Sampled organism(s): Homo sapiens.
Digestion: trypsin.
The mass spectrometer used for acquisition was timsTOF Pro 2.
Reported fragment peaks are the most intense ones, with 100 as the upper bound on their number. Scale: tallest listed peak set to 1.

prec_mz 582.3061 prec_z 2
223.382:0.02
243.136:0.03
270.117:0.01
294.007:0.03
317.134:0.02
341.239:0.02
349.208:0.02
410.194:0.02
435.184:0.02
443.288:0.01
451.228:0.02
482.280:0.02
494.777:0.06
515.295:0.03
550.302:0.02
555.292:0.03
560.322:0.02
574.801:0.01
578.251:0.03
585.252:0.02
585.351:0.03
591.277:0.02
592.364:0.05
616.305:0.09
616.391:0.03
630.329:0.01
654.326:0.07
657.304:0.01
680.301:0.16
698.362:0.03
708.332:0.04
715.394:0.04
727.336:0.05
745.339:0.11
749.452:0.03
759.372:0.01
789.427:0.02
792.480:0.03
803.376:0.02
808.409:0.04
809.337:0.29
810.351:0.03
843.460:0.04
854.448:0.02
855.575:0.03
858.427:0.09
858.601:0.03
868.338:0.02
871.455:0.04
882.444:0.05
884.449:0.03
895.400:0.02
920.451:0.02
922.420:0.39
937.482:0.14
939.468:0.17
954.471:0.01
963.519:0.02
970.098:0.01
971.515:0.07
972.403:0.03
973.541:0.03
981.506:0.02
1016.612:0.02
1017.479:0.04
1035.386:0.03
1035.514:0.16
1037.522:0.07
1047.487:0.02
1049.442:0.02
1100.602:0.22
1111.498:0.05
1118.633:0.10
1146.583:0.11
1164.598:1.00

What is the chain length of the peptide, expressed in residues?
Residues: 9.

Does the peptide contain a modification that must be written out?
Yes, specifically oxidation on M7.

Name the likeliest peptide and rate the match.
KLIETQM(+15.99)ER 0.99

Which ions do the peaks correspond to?
precursor-64(2+) 550.30, b(5) 585.35, y(5) 680.30, y(6)-64 745.34, y(6) 809.34, y(7)-64 858.43, y(7) 922.42, y(8)-18 1017.48, y(8) 1035.51

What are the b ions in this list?
b5.

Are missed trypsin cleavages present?
Missed after K1; count 1.

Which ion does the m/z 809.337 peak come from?
At m/z 809.337: y(6), corresponding to the last 6 residues (ETQMER), charge 1+.